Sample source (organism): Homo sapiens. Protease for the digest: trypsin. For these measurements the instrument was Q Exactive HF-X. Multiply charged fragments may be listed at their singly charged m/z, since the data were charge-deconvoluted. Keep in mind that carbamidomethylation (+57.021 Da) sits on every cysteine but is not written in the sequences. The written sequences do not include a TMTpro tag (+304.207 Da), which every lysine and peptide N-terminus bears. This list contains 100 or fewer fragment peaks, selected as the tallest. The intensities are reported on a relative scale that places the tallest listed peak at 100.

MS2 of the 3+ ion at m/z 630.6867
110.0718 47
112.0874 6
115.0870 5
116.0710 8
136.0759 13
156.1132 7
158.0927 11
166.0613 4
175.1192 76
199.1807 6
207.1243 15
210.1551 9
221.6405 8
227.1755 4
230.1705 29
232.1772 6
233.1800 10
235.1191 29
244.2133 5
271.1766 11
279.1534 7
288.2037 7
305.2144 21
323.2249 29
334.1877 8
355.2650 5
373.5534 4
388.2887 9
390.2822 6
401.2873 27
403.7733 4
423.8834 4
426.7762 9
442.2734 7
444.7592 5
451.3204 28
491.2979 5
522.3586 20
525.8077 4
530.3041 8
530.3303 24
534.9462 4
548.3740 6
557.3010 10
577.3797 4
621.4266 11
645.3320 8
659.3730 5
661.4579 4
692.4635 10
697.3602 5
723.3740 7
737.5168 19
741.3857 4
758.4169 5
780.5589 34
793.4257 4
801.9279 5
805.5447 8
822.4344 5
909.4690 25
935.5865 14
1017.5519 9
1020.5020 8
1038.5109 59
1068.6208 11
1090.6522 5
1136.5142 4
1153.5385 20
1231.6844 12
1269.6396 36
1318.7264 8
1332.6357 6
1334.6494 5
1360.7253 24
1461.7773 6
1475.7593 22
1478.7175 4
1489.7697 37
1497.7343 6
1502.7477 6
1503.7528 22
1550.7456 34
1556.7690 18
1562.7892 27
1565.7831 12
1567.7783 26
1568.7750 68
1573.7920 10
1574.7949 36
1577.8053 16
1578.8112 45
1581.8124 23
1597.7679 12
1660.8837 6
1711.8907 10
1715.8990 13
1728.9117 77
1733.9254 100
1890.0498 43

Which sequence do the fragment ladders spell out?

Precursor: m/z 630.6867; charge: 3+; neutral mass: 1889.038 Da.

The y series is read from the C-terminus and starts from water plus a proton (19.018):
y1 175.1192: +156.1014 = R
y2 288.2037: +113.0845 = L/I
y3 401.2873: +113.0836 = L/I
y4 530.3303: +129.0430 = E
y5 659.3730: +129.0427 = E
y6 822.4344: +163.0614 = Y
y7 909.4690: +87.0346 = S
y8 1038.5109: +129.0419 = E
y9 1153.5385: +115.0276 = D
Between the last y ion and the whole peptide (MH+): 736.51 = K(+304.21) with the terminal +304.21

The b series is read from the N-terminus and starts from a proton (1.007):
b1 737.5168: +736.5095 = K(+304.21) with the terminal +304.21
b(n) 1068.6208: +331.1040 = a gap (residues unknown)
b(n) 1231.6844: +163.0636 = Y
b(n) 1360.7253: +129.0409 = E
b(n) 1489.7697: +129.0444 = E
The last b ion falls 382.27 short of MH+ minus water, which corresponds to a gap (residues unknown)

Match: KDESYEELLR, calculated mass 1889.039 Da. The mass differences alone cannot distinguish L from I.

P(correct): 99%
Explained peaks: 112.0874 imm R-NH3, 136.0759 imm Y, 158.0927 y1-NH3, 175.1192 y1, 271.1766 y2-NH3, 288.2037 y2, 305.2144 intact tag, 401.2873 y3, 426.7762 b2(2+), 491.2979 b3(2+), 525.8077 b4-H2O(2+), 530.3303 y4, 659.3730 y5, 737.5168 b1, 801.9279 b8(2+), 822.4344 y6, 909.4690 y7, 1020.5020 y8-H2O, 1038.5109 y8, 1068.6208 b4, 1136.5142 y9-NH3, 1153.5385 y9, 1231.6844 b5, 1360.7253 b6, 1461.7773 a7, 1489.7697 b7, 1890.0498 precursor